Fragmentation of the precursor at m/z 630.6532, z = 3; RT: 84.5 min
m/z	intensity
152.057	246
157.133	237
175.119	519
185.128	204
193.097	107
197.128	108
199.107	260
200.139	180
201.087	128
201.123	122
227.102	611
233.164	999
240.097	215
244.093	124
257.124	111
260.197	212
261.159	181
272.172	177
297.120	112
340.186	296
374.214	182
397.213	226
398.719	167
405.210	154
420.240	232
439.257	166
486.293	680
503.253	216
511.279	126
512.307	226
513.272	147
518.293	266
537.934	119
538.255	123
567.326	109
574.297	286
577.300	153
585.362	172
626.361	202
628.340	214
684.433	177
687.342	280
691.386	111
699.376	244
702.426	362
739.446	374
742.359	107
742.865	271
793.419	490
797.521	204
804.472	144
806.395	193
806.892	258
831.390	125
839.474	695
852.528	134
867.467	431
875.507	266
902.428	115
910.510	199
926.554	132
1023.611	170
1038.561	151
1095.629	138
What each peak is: 233.164 -> a(2)+; 839.474 -> y(7)+; 175.119 -> y(1)+; 574.297 -> b(5)+; 687.342 -> y(12)++; 742.865 -> y(13)-NH3++; 518.293 -> y(4)+; 806.892 -> y(14)-NH3++; 420.240 -> y(7)++; 910.510 -> y(8)+; 806.395 -> y(14)-H2O++; 261.159 -> b(2)+; 405.210 -> y(3)+; 577.300 -> y(10)++; 1038.561 -> y(9)+; 511.279 -> y(9)-NH3++
First choice: FIQQGYDQAHAILTER
Estimated confidence: confident, 99%
Runners-up: nothing close
Modifications: none; Mass error: -2.8 ppm; Share of listed intensity explained: 33%; Stretches of unproven order: F1-I2, H10-I12, T14-E15
Further peaks fit a co-eluting peptide: ALLAIHGQALAEQAEAAGR, 3+, precursor 630.68. Ions: 185.128 -> b(2)+; 374.214 -> y(4)+; 503.253 -> y(5)+; 804.472 -> b(8)+; 831.390 -> y(8)+; 875.507 -> b(9)+; 902.428 -> y(9)+

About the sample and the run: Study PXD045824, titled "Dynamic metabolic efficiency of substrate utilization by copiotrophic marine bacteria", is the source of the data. The study covers Alteromonas macleodii and Ruegeria pomeroyi DSS-3. Recorded for this sample: strain: DSS-3; material: cells; medium: glucose + acetate. The protease used was trypsin. Analysis was carried out on Orbitrap Fusion.